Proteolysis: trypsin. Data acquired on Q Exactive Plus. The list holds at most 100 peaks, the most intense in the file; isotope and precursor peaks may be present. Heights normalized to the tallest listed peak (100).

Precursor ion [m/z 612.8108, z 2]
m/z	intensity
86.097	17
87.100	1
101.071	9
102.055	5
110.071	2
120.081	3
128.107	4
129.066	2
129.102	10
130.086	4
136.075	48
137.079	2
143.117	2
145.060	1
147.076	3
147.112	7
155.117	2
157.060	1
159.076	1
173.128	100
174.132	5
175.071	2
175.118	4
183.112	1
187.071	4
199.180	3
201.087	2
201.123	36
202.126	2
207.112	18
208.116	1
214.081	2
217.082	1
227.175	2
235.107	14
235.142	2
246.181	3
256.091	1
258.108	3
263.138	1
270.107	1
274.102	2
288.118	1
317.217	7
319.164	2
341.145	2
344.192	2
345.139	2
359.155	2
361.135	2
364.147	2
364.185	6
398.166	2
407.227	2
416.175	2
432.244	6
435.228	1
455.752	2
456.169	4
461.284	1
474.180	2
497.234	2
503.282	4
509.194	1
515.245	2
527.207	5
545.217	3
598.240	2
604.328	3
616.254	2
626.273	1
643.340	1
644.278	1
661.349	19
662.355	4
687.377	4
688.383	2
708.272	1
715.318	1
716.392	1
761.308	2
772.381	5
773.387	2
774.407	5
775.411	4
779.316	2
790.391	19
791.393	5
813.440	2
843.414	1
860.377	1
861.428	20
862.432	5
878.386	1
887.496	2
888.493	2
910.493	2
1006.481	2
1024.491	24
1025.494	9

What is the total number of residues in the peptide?
Residue count: 12.

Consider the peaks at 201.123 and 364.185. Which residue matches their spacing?
The separation is 163.062, consistent with tyrosine (Y) at residue mass 163.063.

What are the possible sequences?
TVYAEGTADAVK
Certainty: 0.99
Next best: none found

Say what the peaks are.
102.055 is imm(E); 129.102 is y1-H2O; 130.086 is y1-NH3; 136.075 is imm(Y); 137.079 is imm(Y) M+1; 147.112 is y1; 159.076 is GT internal; 173.128 is a2; 174.132 is a2 M+1; 183.112 is b2-H2O; 187.071 is EG internal; 201.087 is AE internal; 201.123 is b2; 202.126 is b2 M+1; 207.112 is YA-CO internal; 208.116 is YA-CO internal M+1; 235.107 is YA internal; 235.142 is VY-CO internal; 246.181 is y2; 258.108 is AEG internal; 263.138 is VY internal; 270.107 is EGT-H2O internal; 288.118 is EGT internal; 317.217 is y3; 345.139 is GTAD internal; 359.155 is AEGT internal; 364.147 is YAE internal; 364.185 is b3; 432.244 is y4; 503.282 is y5; 604.328 is y6; 643.340 is y7-H2O; 661.349 is y7; 662.355 is y7 M+1; 772.381 is y8-H2O; 773.387 is y8-H2O M+1; 790.391 is y8; 791.393 is y8 M+1; 843.414 is y9-H2O; 861.428 is y9; 862.432 is y9 M+1; 1006.481 is y10-H2O; 1024.491 is y10; 1025.494 is y10 M+1

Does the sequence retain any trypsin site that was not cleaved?
Zero.

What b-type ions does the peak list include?
b2 and b3.